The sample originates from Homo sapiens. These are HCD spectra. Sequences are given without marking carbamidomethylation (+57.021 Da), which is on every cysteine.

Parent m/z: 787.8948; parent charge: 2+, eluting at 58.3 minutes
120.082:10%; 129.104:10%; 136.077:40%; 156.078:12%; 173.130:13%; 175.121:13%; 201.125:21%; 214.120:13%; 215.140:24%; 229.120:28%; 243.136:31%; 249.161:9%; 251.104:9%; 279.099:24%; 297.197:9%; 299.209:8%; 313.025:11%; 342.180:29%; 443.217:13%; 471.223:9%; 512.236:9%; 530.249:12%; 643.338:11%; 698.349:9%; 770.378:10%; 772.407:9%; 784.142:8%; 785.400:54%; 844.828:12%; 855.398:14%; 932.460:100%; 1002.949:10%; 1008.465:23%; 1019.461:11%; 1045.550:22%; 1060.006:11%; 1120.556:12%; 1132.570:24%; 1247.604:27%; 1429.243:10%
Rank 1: LDVDSLFSNIESVH 0.99
Modified residues: none
Monoisotopic mass: 1573.7624 Da
Error: +8.0 ppm
Backbone bonds with an ion: 9 of 13
From protein: Rho guanine nucleotide exchange factor 38 (ARHGEF38, Q9NXL2)
Position in protein: 132-145
Observed mass: 1573.775 Da
Ion assignments:
mz,ion
120.082,immonium F
156.078,y1
201.125,a2
215.140,IE-CO internal
229.120,b2
243.136,IE internal
342.180,y3
443.217,b4
471.223,y4
512.236,b5-H2O
530.249,b5
643.338,b6
698.349,y6
932.460,y8
1045.550,y9
1132.570,y10
1247.604,y11